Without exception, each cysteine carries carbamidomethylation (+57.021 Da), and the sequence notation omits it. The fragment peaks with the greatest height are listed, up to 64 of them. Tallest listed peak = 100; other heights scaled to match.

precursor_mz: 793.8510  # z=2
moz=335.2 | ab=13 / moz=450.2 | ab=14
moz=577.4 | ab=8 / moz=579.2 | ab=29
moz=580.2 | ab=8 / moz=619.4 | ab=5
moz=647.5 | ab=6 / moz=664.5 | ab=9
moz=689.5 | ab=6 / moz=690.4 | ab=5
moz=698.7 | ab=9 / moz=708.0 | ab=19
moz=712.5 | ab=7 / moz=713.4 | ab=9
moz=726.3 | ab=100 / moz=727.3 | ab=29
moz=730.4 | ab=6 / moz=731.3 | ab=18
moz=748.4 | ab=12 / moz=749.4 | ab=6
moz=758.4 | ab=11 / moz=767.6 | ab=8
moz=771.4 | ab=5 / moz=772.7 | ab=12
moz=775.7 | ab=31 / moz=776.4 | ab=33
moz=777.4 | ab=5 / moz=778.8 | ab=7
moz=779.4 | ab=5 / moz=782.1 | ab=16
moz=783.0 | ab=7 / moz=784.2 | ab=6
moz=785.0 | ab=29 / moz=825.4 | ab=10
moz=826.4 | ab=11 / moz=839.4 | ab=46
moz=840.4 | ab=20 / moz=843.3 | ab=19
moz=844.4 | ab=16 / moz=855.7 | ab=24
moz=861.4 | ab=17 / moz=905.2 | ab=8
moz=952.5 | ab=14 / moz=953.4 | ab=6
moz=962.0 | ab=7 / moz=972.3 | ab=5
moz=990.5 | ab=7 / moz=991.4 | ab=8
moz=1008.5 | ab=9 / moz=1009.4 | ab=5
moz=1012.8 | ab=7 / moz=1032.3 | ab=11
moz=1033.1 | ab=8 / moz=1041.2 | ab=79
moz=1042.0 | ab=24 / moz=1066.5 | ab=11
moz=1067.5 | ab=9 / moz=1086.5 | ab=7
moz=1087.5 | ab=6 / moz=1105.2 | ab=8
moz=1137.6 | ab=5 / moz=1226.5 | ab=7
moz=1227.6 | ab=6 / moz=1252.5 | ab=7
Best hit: ATSTCNLIFEDCR (confidence 99%)
Modifications: only the fixed ones
Formula: C64H103N19O24S2
Precursor error: +0.6 ppm
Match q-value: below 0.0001
Measured neutral mass: 1585.687 Da
Residues the ladder does not order: C12-R13
Fragment ions:
moz=335.2 | ab=13 | label=y2 / moz=450.2 | ab=14 | label=y3
moz=577.4 | ab=8 | label=n/a / moz=579.2 | ab=29 | label=y4
moz=580.2 | ab=8 | label=y4 13C / moz=619.4 | ab=5 | label=n/a
moz=647.5 | ab=6 | label=n/a / moz=664.5 | ab=9 | label=y10++
moz=689.5 | ab=6 | label=n/a / moz=690.4 | ab=5 | label=n/a
moz=698.7 | ab=9 | label=n/a / moz=708.0 | ab=19 | label=y11++
moz=712.5 | ab=7 | label=n/a / moz=713.4 | ab=9 | label=n/a
moz=726.3 | ab=100 | label=y5 / moz=727.3 | ab=29 | label=y5 13C
moz=730.4 | ab=6 | label=b7-H2O / moz=731.3 | ab=18 | label=b7-NH3
moz=748.4 | ab=12 | label=b7 / moz=749.4 | ab=6 | label=b7 13C
moz=758.4 | ab=11 | label=y12++ / moz=767.6 | ab=8 | label=n/a
moz=771.4 | ab=5 | label=n/a / moz=772.7 | ab=12 | label=n/a
moz=775.7 | ab=31 | label=n/a / moz=776.4 | ab=33 | label=n/a
moz=777.4 | ab=5 | label=n/a / moz=778.8 | ab=7 | label=n/a
moz=779.4 | ab=5 | label=n/a / moz=782.1 | ab=16 | label=n/a
moz=783.0 | ab=7 | label=n/a / moz=784.2 | ab=6 | label=n/a
moz=785.0 | ab=29 | label=parent-H2O++ / moz=825.4 | ab=10 | label=n/a
moz=826.4 | ab=11 | label=n/a / moz=839.4 | ab=46 | label=y6
moz=840.4 | ab=20 | label=y6 13C / moz=843.3 | ab=19 | label=b8-H2O
moz=844.4 | ab=16 | label=n/a / moz=855.7 | ab=24 | label=n/a
moz=861.4 | ab=17 | label=b8 / moz=905.2 | ab=8 | label=n/a
moz=952.5 | ab=14 | label=y7 / moz=953.4 | ab=6 | label=y7 13C
moz=962.0 | ab=7 | label=n/a / moz=972.3 | ab=5 | label=n/a
moz=990.5 | ab=7 | label=b9-H2O / moz=991.4 | ab=8 | label=b9-NH3
moz=1008.5 | ab=9 | label=b9 / moz=1009.4 | ab=5 | label=b9 13C
moz=1012.8 | ab=7 | label=n/a / moz=1032.3 | ab=11 | label=n/a
moz=1033.1 | ab=8 | label=n/a / moz=1041.2 | ab=79 | label=n/a
moz=1042.0 | ab=24 | label=n/a / moz=1066.5 | ab=11 | label=y8
moz=1067.5 | ab=9 | label=y8 13C / moz=1086.5 | ab=7 | label=n/a
moz=1087.5 | ab=6 | label=n/a / moz=1105.2 | ab=8 | label=n/a
moz=1137.6 | ab=5 | label=b10 / moz=1226.5 | ab=7 | label=y9
moz=1227.6 | ab=6 | label=y9 13C / moz=1252.5 | ab=7 | label=b11

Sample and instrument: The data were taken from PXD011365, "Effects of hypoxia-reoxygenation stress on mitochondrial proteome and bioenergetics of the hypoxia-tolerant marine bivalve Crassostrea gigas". The sample under study is from Magallana gigas. The study asks how hypoxia-reoxygenation stress changes mitochondrial function and the mitochondrial proteome and phosphoproteome of the hypoxia-tolerant Pacific oyster. Gill mitochondria from oysters exposed to normoxia (control), 24 h hypoxia, or hypoxia followed by 1 h reoxygenation were analysed. Total mitochondrial proteome (n=3 per condition) and phosphoprotein-enriched fractions (n=5 per condition) were measured. Sample conditions: material: gill mitochondria; extract: phosphoprotein-enriched mitochondrial proteins. The sample was digested using trypsin. Fragment m/z values are accurate only to about 0.5.